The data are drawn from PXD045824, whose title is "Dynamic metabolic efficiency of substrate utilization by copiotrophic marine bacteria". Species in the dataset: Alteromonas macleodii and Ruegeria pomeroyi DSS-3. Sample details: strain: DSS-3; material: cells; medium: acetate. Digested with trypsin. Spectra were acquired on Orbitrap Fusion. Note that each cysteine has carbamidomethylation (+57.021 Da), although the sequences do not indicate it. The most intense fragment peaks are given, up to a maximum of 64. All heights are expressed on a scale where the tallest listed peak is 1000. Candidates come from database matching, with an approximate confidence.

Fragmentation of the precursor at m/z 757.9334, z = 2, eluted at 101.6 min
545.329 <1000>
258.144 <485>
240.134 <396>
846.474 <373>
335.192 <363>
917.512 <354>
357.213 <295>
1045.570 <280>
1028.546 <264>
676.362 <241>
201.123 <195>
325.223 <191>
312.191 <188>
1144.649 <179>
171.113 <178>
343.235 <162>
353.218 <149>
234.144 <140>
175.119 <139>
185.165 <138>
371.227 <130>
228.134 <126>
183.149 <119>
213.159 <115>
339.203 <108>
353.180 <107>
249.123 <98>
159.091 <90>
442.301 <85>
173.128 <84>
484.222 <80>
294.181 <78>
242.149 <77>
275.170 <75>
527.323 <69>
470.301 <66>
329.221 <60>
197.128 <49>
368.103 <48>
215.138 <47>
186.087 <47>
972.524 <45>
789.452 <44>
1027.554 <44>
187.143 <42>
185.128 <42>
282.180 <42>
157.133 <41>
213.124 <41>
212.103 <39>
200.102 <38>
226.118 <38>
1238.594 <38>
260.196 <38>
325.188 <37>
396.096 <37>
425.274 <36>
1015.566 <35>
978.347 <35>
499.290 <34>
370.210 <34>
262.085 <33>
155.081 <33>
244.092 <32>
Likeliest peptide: IGSLVQAGLMPITSK
Conf.: 99%
Modifications: none; Chemical formula: C67H119N17O20S; Explained intensity: 73%; Backbone bonds with an ion: 10 of 14; Protein match: RNA-directed DNA polymerase (SPO1047, Q5LUK7); Protein positions: 37-51; Species: Ruegeria pomeroyi; Measured neutral mass: 1513.852 Da; Order not shown by the fragments: I1-G2, L9-M10, P11-I12, S14-K15
Ions assigned:
545.329 <1000> y5
258.144 <485> b3
240.134 <396> b3-H2O
846.474 <373> y8
335.192 <363> y3
917.512 <354> y9
357.213 <295> internal GSLV
1045.570 <280> y10
1028.546 <264> y10-NH3
676.362 <241> ?
201.123 <195> internal SL
325.223 <191> ?
312.191 <188> internal PIT
1144.649 <179> ?
171.113 <178> b2
343.235 <162> a4
353.218 <149> b4-H2O
234.144 <140> y2
175.119 <139> ?
185.165 <138> internal LV-CO
371.227 <130> b4
228.134 <126> internal VQ
183.149 <119> ?
213.159 <115> internal LV
339.203 <108> ?
353.180 <107> ?
249.123 <98> ?
159.091 <90> ?
442.301 <85> a5
173.128 <84> internal SL-CO
484.222 <80> ?
294.181 <78> internal PIT-H2O
242.149 <77> internal AGL
275.170 <75> ?
527.323 <69> y5-H2O
470.301 <66> b5
329.221 <60> ?
197.128 <49> internal IT-H2O
368.103 <48> ?
215.138 <47> internal IT
186.087 <47> ?
972.524 <45> ?
789.452 <44> y7
1027.554 <44> y10-H2O
187.143 <42> internal IT-CO
185.128 <42> ?
282.180 <42> ?
157.133 <41> ?
213.124 <41> ?
212.103 <39> ?
200.102 <38> internal QA
226.118 <38> ?
1238.594 <38> ?
260.196 <38> ?
325.188 <37> ?
396.096 <37> ?
425.274 <36> ?
1015.566 <35> ?
978.347 <35> ?
499.290 <34> ?
370.210 <34> internal QAGL
262.085 <33> ?
155.081 <33> ?
244.092 <32> ?